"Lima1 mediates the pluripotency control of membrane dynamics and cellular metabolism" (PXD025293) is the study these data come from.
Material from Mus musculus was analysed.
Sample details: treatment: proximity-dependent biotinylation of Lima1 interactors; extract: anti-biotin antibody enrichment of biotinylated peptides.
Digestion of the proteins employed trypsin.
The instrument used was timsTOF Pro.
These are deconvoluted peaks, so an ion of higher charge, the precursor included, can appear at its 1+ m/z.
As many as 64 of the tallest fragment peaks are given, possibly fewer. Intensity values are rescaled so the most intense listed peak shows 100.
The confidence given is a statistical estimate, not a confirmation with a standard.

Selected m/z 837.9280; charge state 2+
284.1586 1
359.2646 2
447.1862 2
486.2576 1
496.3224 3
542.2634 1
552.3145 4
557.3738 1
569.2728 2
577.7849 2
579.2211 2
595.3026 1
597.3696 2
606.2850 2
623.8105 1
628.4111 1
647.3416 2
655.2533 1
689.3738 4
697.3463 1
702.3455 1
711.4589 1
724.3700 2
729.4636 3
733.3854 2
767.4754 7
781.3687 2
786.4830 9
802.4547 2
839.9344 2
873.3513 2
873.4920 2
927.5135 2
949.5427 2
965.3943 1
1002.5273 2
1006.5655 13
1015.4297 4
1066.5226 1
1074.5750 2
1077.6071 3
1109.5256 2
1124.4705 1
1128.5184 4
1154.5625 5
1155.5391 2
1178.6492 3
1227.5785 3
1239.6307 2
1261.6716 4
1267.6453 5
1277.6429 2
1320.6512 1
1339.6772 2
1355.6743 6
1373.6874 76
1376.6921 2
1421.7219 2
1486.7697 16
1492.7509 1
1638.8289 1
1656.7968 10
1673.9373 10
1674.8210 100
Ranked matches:
#1 STLPSDFC(+57.02)GLTHLVK (confident)
Precursor error: -1.9 ppm
Share of listed intensity explained: 34%
Bonds covered: 10 of 14
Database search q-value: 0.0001
Order not shown by the fragments: S1-T2, P4-S5, L13-K15
What each peak is:
284.1586 1 b3-H2O
359.2646 2 y3
447.1862 2 internal-PSDF
486.2576 1 b5
496.3224 3 y4
542.2634 1 n/a
552.3145 4 n/a
557.3738 1 n/a
569.2728 2 n/a
577.7849 2 n/a
579.2211 2 n/a
595.3026 1 y10 2+
597.3696 2 y5
606.2850 2 n/a
623.8105 1 n/a
628.4111 1 n/a
647.3416 2 n/a
655.2533 1 n/a
689.3738 4 n/a
697.3463 1 n/a
702.3455 1 n/a
711.4589 1 n/a
724.3700 2 n/a
729.4636 3 n/a
733.3854 2 n/a
767.4754 7 y7
781.3687 2 n/a
786.4830 9 n/a
802.4547 2 n/a
839.9344 2 n/a
873.3513 2 n/a
873.4920 2 n/a
927.5135 2 y8
949.5427 2 n/a
965.3943 1 b9
1002.5273 2 n/a
1006.5655 13 n/a
1015.4297 4 n/a
1066.5226 1 n/a
1074.5750 2 y9
1077.6071 3 n/a
1109.5256 2 n/a
1124.4705 1 n/a
1128.5184 4 n/a
1154.5625 5 n/a
1155.5391 2 n/a
1178.6492 3 n/a
1227.5785 3 n/a
1239.6307 2 n/a
1261.6716 4 n/a
1267.6453 5 n/a
1277.6429 2 n/a
1320.6512 1 n/a
1339.6772 2 n/a
1355.6743 6 y12-H2O
1373.6874 76 y12
1376.6921 2 n/a
1421.7219 2 n/a
1486.7697 16 y13
1492.7509 1 n/a
1638.8289 1 n/a
1656.7968 10 n/a
1673.9373 10 n/a
1674.8210 100 n/a